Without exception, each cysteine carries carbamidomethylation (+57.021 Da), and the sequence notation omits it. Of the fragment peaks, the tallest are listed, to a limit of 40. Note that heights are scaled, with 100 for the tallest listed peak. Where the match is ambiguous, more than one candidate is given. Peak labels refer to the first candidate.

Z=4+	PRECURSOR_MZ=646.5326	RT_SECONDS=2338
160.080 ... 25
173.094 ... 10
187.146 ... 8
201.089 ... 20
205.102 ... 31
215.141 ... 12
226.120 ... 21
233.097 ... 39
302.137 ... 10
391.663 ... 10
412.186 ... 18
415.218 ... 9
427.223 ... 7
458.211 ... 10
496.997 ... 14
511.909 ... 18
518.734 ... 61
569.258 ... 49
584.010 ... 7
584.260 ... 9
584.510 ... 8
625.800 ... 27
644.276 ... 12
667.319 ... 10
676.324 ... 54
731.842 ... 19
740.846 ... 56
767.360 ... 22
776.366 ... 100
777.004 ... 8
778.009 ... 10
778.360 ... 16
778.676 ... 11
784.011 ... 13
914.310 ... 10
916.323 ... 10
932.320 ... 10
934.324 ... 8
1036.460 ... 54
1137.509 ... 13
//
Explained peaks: 415.218 y3, 1036.460 y8, 518.734 y8++, 1137.509 y9, 569.258 y9++, 625.800 y10++, 676.324 y11++, 740.846 y12++, 776.366 y13++, 667.319 y11-H2O++, 731.842 y12-H2O++, 767.360 y13-H2O++, 916.323 b8-NH3, 173.094 int. AE-CO, 187.146 int. TL-CO, 201.089 int. AE, 215.141 int. TL, 226.120 int. PQ, 302.137 int. AET, 412.186 int. PQGE
First choice: (+42.01)-MTPQGECSVAETLTPEEEHHMK [0.90]
Chemical formula: C106H167N29O40S3
Monoisotopic mass: 2582.1087 Da
Error: -2.9 ppm
Explained intensity: 68%
Bond coverage: 7 of 21
Organism: Homo sapiens
Measured neutral mass: 2582.101 Da

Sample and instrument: Taxon: Homo sapiens. Proteins were digested with trypsin. Fragmentation by HCD.